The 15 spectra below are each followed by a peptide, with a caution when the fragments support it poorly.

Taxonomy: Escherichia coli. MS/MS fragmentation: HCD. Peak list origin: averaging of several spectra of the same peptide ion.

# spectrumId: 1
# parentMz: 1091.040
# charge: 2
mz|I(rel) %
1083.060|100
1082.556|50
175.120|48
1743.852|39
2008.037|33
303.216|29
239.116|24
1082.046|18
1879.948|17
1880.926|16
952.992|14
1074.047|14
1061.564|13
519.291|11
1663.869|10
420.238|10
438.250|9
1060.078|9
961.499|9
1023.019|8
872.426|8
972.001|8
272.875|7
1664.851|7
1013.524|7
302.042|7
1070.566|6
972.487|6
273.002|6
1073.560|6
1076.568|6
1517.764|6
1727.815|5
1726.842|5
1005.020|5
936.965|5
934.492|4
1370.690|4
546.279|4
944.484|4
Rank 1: HTAKPEFANNHFLQGQWR [0.90]
Modified residues: none
Assigned peaks: 1083.060 parent-17^2 13C, 1082.556 parent-17^2, 175.120 y1, 1743.852 y14, 239.116 b2, 1082.046 parent-18^2, 420.238 b4-18, 438.250 b4, 872.426 y14^2, 972.001 y16^2, 1013.524 y17-18^2, 972.487 y16^2 13C, 1517.764 y12, 1726.842 y14-17, 934.492 y7, 1370.690 y11, 546.279 y4

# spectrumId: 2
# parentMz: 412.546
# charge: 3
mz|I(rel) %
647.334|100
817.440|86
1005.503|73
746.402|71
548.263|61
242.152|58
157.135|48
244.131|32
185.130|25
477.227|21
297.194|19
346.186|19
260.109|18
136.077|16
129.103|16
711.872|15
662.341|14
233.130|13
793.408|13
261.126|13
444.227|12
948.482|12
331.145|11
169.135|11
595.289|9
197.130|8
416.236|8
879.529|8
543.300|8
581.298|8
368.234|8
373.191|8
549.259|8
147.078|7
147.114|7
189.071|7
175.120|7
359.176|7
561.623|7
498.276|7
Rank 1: ALGM(ox)TVVAMGGGR [0.99]
Modified residues: oxidation on M4
Assigned peaks: 647.334 y7, 746.402 y8, 548.263 y6, 242.152 b3, 157.135 a2, 185.130 b2, 477.227 y5, 346.186 y4, 260.109 AMG internal, 549.259 y6 13C, 189.071 MG internal, 175.120 y1, 359.176 VAMG internal

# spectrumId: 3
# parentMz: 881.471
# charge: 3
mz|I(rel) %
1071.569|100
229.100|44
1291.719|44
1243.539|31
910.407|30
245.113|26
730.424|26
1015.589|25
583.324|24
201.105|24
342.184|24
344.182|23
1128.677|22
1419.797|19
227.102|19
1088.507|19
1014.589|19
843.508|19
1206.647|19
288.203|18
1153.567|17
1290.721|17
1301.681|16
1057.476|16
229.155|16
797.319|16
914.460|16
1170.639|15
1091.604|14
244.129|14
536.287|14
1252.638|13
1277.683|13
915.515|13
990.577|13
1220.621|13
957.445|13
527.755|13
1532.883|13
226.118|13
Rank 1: QGVAMVQQDPVVLADTFLANVTLGR [0.90]
Modified residues: none
Assigned peaks: 730.424 y7, 843.508 y8, 1206.647 y11, 1153.567 b11, 1252.638 b12, 1277.683 y12, 990.577 y9, 957.445 b9

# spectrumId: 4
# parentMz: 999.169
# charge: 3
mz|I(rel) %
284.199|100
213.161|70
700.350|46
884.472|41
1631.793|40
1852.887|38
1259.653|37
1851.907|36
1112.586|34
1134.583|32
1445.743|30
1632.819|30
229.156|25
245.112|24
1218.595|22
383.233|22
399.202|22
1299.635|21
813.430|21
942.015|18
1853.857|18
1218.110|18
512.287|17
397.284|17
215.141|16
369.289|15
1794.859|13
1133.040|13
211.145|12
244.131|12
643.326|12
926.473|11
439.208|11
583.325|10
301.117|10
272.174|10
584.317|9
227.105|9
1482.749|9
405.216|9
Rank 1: IVALYGLGDQ(deam)LGYGEWFLDALGMLHDK [0.99]
Modified residues: deamidation on Q10
Assigned peaks: 284.199 b3, 213.161 b2, 700.350 y6, 884.472 y8, 1631.793 y14, 1852.887 y16 13C, 1259.653 y11, 1851.907 y16, 1112.586 y10, 1445.743 y12, 1632.819 y14 13C, 245.112 y2-17, 1218.595 y22^2, 399.202 y3, 813.430 y7, 512.287 y4, 397.284 b4, 369.289 a4, 1794.859 y15, 244.131 y2-18, 643.326 y5, 405.216 ALYG internal

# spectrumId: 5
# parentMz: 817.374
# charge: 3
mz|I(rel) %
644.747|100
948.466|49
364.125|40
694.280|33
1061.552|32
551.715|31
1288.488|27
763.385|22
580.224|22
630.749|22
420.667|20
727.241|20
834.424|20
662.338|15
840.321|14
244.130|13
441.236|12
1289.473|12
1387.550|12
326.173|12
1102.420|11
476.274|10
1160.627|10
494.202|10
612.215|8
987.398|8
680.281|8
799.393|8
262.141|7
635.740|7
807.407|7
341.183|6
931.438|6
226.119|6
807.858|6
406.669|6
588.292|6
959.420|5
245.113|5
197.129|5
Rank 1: CGRCGHDLFDGEVINATGETLDK [0.90]
Modified residues: none
Assigned peaks: 948.466 y9, 1061.552 y10, 763.385 y7, 834.424 y8, 662.338 y6, 244.130 y2-18, 476.274 y4, 1160.627 y11, 262.141 y2, 931.438 y9-17, 588.292 y5-17, 245.113 y2-17

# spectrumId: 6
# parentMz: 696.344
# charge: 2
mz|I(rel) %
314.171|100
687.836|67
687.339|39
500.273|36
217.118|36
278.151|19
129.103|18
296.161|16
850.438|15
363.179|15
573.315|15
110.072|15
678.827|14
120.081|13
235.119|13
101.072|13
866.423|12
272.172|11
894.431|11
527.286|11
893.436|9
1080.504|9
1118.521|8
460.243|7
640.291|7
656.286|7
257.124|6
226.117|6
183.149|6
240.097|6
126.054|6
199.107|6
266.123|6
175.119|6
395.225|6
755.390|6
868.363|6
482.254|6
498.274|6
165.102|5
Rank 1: QQSEFAWSRPR [0.90]
Modified residues: none
Assigned peaks: 687.836 parent-17^2, 687.339 parent-18^2, 120.081 F immonium, 101.072 a1, 272.172 y2, 1118.521 y9-17, 460.243 y7^2, 257.124 b2, 240.097 b2-17, 175.119 y1, 755.390 y6-17, 498.274 y4-17

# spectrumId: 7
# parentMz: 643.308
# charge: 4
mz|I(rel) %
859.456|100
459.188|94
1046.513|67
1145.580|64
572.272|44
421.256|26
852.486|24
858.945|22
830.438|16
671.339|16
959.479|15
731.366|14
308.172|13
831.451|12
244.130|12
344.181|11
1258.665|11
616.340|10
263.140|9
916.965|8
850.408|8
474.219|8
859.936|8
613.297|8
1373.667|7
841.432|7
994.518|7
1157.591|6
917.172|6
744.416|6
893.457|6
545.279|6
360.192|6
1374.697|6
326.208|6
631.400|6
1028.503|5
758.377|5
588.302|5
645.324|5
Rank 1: M(ox)KGEEKM(ox)PSFDIVSEVDLQEAR [0.85]
Modified residues: oxidation on M1 and oxidation on M7
Assigned peaks: 1046.513 y9, 1145.580 y10, 830.438 y7, 959.479 y8, 731.366 y6, 831.451 y7 13C, 1258.665 y11, 616.340 y5, 1028.503 y9-18

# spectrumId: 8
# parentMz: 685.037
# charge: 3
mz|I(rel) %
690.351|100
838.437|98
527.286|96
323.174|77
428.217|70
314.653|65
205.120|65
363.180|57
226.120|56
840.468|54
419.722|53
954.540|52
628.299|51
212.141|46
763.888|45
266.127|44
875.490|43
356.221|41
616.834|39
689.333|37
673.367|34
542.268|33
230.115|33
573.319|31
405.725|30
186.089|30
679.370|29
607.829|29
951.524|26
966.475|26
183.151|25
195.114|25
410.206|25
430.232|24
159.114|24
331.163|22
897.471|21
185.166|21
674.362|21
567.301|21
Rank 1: MNKTQLIDVIAEKAELSK, carrying a sodium ion in place of a proton (+21.982 Da) at an undetermined site [0.60]
Assigned peaks: 840.468 y15^2, 875.490 y8, 616.834 b11-17^2, 679.370 parent-17^3, 966.475 b8

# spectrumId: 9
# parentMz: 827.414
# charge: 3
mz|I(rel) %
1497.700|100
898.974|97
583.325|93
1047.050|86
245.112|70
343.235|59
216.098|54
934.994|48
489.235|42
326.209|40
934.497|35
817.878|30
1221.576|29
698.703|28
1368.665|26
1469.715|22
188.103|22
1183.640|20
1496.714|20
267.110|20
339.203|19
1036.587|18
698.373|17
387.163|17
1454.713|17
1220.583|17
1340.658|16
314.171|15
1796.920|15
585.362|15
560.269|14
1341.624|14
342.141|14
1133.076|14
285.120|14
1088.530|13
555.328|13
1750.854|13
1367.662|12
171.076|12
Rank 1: NTGN(deam)PQAPGTLIGASRDEDELPVK [0.55]; alternatively NTGNPQ(deam)APGTLIGASRDEDELPVK [0.35]
Assigned peaks for the first candidate: 898.974 y17^2, 1047.050 y20^2, 343.235 y3, 216.098 b2, 934.994 y18^2 13C, 326.209 y3-17, 934.497 y18^2, 188.103 a2, 585.362 y5, 1133.076 y22^2

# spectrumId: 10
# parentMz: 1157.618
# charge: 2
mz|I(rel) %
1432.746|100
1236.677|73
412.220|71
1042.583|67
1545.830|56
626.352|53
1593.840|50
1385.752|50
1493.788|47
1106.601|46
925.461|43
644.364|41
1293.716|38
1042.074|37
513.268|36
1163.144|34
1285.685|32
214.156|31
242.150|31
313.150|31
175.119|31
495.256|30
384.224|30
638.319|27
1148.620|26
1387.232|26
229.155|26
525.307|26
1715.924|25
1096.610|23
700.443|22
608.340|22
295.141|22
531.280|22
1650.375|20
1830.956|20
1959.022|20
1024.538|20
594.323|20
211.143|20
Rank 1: Q(deam)IIGADGLIFQDLNDLIEAVR [0.99]
Modified residues: deamidation on Q1
Assigned peaks: 1432.746 y12, 1042.583 y9, 1545.830 y13, 1385.752 b13, 1285.685 y11, 242.150 IGA internal, 175.119 y1, 638.319 b7-18, 1148.620 parent-18^2, 1715.924 y15, 700.443 y6, 1830.956 y16, 1959.022 y18

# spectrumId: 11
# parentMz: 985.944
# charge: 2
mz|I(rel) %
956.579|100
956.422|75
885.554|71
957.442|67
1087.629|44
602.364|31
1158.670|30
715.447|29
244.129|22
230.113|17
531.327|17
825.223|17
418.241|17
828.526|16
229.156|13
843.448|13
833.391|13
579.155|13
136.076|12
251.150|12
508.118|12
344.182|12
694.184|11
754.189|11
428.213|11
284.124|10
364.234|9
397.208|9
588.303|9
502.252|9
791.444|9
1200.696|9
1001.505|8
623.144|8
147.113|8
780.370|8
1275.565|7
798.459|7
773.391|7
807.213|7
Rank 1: MDC(cam)SSECAMAGLLALRDK [0.99]
Modified residues: carbamidomethylation on C3
Assigned peaks: 885.554 y8, 1087.629 y10, 602.364 y5, 1158.670 y11, 715.447 y6, 244.129 y2-18, 531.327 y4, 418.241 y3, 828.526 y7, 147.113 y1

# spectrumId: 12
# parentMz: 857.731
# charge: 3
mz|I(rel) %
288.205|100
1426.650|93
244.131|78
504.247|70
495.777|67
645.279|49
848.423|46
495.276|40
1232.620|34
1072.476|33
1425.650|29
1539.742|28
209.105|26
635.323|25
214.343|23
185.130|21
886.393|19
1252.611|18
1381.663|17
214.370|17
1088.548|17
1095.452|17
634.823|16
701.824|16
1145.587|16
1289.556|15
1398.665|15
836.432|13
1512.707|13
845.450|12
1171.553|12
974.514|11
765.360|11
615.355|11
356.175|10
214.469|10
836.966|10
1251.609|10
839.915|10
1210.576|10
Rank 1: AHFSYSDSAEMLSGNSDLNEKLR [0.90]
Modified residues: none
Assigned peaks: 288.205 y2, 1426.650 b13, 1232.620 y11, 209.105 b2, 1088.548 y9, 1095.452 b10, 1145.587 y10, 974.514 y8, 356.175 b3

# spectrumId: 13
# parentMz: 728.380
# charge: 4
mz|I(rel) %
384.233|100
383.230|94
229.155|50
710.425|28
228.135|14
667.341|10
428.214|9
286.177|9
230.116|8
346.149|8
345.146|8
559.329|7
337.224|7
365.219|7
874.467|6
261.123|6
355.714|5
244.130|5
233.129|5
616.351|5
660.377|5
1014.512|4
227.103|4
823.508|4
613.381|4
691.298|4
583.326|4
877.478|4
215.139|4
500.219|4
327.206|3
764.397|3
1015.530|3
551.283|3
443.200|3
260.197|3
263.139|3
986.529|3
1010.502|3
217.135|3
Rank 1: LNVPENPIIPYIEGD(mmts)GIGVDVTPAMLK [0.90]
Modified residues: methylthio (MMTS) blocking on D15
Assigned peaks: 228.135 b2, 667.341 b6, 559.329 y5, 874.467 y8, 660.377 y6, 877.478 b8, 327.206 b3, 764.397 b7, 260.197 y2

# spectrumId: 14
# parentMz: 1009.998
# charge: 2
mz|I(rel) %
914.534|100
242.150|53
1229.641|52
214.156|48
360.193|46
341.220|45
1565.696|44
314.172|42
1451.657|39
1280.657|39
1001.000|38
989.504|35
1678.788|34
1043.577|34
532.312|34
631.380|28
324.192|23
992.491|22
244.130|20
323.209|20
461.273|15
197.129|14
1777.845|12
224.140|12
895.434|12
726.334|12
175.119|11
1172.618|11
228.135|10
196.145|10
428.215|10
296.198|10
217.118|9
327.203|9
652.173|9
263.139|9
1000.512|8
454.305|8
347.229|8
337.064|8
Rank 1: QIVLNC(cys)GEEPSVVANTVK [0.99]
Modified residues: cysteinylation on C6
Assigned peaks: 914.534 y9, 242.150 b2, 1229.641 y12, 214.156 a2, 341.220 b3, 1565.696 y14, 1451.657 y13, 1001.000 parent-18^2, 1678.788 y15, 1043.577 y10, 532.312 y5, 631.380 y6, 324.192 b3-17, 323.209 b3-18, 461.273 y4, 1777.845 y16, 224.140 b2-18, 726.334 y13^2, 1172.618 y11, 228.135 LN internal, 327.203 VLN internal, 454.305 b4, 347.229 y3, 337.064 NC(cys) internal

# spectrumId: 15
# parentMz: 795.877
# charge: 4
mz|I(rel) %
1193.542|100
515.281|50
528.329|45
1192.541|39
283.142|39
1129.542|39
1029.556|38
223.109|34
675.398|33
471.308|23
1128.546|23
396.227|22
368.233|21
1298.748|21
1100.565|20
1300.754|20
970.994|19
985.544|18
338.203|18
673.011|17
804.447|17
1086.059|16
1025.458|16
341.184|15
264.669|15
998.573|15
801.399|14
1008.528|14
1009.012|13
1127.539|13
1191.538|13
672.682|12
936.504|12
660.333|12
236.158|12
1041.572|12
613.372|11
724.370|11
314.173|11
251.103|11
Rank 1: SYTCNQFSLSSERPM(ox)IGFSPGAEFGPAKR [0.60]
Assigned peaks: 515.281 y10^2, 528.329 y5, 1029.556 y10, 223.109 a2, 675.398 y6, 471.308 y4, 338.203 y6^2, 804.447 y7, 264.669 y5^2, 236.158 y4^2, 251.103 b2